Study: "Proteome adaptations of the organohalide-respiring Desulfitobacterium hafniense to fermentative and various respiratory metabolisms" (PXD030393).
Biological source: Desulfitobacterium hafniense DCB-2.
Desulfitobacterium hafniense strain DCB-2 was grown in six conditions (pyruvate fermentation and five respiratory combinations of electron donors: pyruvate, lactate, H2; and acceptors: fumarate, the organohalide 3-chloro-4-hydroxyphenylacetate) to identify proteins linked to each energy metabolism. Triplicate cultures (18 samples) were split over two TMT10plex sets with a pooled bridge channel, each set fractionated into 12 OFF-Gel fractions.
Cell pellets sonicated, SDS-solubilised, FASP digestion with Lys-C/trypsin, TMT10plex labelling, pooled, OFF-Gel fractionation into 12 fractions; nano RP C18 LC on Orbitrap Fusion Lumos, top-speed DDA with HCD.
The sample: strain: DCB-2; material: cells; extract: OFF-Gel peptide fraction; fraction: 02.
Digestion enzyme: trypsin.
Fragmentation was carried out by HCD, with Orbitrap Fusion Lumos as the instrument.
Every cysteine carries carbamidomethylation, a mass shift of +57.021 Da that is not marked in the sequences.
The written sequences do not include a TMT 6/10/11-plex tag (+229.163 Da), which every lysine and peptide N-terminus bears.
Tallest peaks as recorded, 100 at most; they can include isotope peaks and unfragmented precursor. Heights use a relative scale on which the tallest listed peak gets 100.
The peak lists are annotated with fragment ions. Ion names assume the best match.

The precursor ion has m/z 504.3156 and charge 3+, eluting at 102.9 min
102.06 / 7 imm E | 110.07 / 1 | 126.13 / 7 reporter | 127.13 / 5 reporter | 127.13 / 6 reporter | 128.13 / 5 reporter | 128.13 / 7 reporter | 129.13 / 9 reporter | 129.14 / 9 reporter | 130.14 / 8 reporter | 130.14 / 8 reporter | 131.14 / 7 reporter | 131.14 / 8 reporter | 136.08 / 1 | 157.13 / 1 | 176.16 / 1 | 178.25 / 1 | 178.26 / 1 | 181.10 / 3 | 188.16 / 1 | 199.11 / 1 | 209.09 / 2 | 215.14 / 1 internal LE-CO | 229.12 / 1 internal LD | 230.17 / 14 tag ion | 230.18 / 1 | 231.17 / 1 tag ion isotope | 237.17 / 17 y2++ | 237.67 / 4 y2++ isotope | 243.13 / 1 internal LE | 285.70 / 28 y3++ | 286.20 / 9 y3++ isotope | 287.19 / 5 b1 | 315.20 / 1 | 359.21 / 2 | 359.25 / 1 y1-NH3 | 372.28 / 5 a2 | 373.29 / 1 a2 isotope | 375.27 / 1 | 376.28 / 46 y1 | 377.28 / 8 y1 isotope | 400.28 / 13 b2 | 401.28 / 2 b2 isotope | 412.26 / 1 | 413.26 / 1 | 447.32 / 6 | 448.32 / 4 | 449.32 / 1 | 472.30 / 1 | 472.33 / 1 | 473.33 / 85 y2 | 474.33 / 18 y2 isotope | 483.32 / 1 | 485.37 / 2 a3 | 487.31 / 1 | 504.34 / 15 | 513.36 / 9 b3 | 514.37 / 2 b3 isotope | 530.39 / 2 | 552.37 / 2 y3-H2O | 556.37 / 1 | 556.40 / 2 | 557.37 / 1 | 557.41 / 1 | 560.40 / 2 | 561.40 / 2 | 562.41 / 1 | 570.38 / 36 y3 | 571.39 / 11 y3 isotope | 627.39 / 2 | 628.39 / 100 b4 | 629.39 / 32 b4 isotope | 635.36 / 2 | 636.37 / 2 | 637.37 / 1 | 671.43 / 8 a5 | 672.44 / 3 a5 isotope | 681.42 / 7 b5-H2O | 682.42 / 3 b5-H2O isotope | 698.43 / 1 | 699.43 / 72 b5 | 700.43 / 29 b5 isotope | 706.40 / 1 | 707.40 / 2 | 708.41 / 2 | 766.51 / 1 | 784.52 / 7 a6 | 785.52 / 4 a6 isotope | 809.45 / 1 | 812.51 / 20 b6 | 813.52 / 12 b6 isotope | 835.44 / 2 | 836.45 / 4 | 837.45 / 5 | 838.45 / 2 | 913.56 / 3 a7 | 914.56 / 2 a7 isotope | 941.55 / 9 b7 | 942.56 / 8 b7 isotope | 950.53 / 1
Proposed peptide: GLLDALEPPK, 0.99
Chemical formula: C64[13C]8H121N13[15N]2O19
Explained intensity: 89%
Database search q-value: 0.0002
Source protein: Dihydropteroate synthase (Dhaf_0151, B8FZD6)
Species: Desulfitobacterium hafniense